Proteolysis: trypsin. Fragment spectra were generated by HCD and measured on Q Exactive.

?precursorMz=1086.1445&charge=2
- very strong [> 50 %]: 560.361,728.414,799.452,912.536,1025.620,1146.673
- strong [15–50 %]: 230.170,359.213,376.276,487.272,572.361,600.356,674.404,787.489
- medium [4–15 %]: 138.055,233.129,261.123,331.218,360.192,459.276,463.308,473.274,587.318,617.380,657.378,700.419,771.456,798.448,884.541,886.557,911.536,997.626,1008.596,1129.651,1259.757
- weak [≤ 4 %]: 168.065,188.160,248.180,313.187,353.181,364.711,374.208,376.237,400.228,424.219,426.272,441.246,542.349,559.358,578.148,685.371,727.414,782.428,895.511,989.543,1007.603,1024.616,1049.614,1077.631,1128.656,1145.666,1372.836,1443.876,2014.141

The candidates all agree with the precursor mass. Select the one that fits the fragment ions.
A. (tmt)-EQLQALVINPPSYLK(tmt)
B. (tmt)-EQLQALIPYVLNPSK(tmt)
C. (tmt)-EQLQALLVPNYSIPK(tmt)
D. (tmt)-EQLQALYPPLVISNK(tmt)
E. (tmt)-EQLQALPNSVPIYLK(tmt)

Candidate B.

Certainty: 0.99
Explained peaks: 376.276 = y1+ +K(tmt), 463.308 = y2+ +S, 560.361 = y3+ +P, 674.404 = y4+ +N, 787.489 = y5+ +L, 886.557 = y6+ +V, 1049.614 = y7+ +Y, 1146.673 = y8+ +P, 1259.757 = y9+ +I, 1372.836 = y10+ +L, 1443.876 = y11+ +A, 359.213 = b1+ +(tmt)-E, 487.272 = b2+ +Q, 600.356 = b3+ +L, 728.414 = b4+ +Q, 799.452 = b5+ +A, 912.536 = b6+ +L, 1025.620 = b7+ +I, 542.349 = y3-H2O+, 657.378 = y4-NH3+, 1128.656 = y8-H2O+, 1129.651 = y8-NH3+, 782.428 = b5-NH3+, 895.511 = b6-NH3+, 1007.603 = b7-H2O+, 1008.596 = b7-NH3+, 331.218 = a1+, 459.276 = a2+, 572.361 = a3+, 700.419 = a4+, 771.456 = a5+, 884.541 = a6+, 997.626 = a7+, 1077.631 = precursor-NH3++, 233.129 = int PY-CO, 261.123 = int PY, 313.187 = int LQA, 360.192 = int PYV, 374.208 = int IPY, 426.272 = int LQAL, 441.246 = int QLQA, 473.274 = int IPYV, 587.318 = int PYVLN, 230.170 = tag ion